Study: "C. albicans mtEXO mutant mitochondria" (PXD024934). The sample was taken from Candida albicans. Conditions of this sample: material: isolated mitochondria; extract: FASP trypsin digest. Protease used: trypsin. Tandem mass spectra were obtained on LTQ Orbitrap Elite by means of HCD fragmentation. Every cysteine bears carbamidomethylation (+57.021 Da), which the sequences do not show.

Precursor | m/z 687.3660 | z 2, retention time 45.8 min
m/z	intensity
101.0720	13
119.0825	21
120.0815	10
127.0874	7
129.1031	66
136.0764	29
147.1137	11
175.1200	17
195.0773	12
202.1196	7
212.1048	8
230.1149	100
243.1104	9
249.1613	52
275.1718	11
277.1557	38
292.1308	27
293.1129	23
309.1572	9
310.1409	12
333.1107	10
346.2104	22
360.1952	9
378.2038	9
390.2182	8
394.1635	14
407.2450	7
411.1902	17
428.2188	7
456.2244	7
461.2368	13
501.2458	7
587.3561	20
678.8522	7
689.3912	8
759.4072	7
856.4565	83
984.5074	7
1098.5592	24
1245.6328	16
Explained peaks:
y8 856.4565
y10 1098.5592
y5 587.3561
y1 175.1200
y11 1245.6328
imm. Q 101.0720
imm. F 120.0815
b3 390.2182
p-NH3^2 678.8522
y7 759.4072
b4-NH3 501.2458
y9 984.5074
Proposed peptide: KFNQPGDVEIAR
Confidence: very high
Modifications: none | Calculated mass: 1372.7099 Da | Share of listed intensity explained: 28% | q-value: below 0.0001 | Source protein: Trans-hexaprenyltranstransferase (CAALFM_CR00570WA, A0A1D8PRR4) | Position in protein: 448-459 | Species: Candida albicans | Order not shown by the fragments: G6-D7, V8-A11